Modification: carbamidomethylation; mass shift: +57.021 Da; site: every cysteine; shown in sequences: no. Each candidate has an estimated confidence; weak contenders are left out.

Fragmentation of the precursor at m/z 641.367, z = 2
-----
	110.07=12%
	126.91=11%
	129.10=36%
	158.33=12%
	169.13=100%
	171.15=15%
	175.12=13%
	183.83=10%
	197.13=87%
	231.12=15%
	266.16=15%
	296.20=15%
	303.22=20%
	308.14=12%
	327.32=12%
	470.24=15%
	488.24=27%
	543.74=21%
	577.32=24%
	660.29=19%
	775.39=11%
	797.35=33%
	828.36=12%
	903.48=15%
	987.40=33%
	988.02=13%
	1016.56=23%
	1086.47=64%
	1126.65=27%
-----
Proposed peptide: KHLKEETQLR (99%)
Modifications: none | Calculated mass: 1280.7201 Da | Explained intensity: 16% | Source protein: Protein RUFY3 (RUFY3, Q7L099) | Location: 347-356 | Measured neutral mass: 1280.719 Da
Explained peaks:
mz,ion
110.07,immonium H
175.12,y(1)
266.16,b(2)
577.32,y(9)++
775.39,y(6)
903.48,y(7)
1016.56,y(8)

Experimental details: Species: Homo sapiens. The sample: material: frontal cortex; clinical group: normal. Cleaved with trypsin. Spectra were acquired by HCD fragmentation; the instrument was Q Exactive HF.